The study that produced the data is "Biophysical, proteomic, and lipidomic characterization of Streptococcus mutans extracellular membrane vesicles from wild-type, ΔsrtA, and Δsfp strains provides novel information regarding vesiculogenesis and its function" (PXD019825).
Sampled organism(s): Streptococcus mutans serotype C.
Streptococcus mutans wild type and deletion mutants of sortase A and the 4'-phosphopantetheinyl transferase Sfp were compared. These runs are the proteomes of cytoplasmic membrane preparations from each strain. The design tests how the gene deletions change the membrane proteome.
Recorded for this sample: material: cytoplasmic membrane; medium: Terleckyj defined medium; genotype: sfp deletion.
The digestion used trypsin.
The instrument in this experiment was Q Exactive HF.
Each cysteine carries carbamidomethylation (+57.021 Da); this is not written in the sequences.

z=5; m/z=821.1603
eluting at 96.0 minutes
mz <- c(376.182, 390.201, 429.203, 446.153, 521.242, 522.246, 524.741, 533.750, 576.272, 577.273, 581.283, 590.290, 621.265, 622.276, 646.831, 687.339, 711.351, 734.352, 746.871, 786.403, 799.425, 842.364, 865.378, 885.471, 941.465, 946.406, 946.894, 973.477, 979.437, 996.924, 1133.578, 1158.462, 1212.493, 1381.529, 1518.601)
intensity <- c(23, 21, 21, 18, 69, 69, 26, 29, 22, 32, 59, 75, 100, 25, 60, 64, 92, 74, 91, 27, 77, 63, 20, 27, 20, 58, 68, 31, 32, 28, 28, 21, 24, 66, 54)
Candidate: NDKAANDHLSILEAWSDNDTPYLHDDGDNMINMDNK [high, 90%]
Modified residues: none | Error: -2.5 ppm | Share of listed intensity explained: 59% | Bonds covered: 16 of 35 | Species: Streptococcus mutans | Measured neutral mass: 4100.765 Da | Residues the ladder does not order: N1-A4, A5-S10, S16-D19, P21-L23, D25-D28, N32-M33, D34-K36
Peak assignments:
* 376.18 = y3 +DNK
* 621.27 = y5 +NM
* 734.35 = y6 +I
* 865.38 = y7 +M
* 979.44 = y8 +N
* 1381.53 = y12
* 1518.60 = y13 +H
* 946.41 = y16 2+ +PYL
* 996.92 = y17 2+ +T
* 1212.49 = y21 2+
* 429.20 = b4
* 533.75 = b10 2+
* 590.29 = b11 2+ +I
* 646.83 = b12 2+ +L
* 711.35 = b13 2+ +E
* 746.87 = b14 2+ +A
* 524.74 = b10-H2O 2+
* 581.28 = b11-H2O 2+
* 446.15 = internal DNDT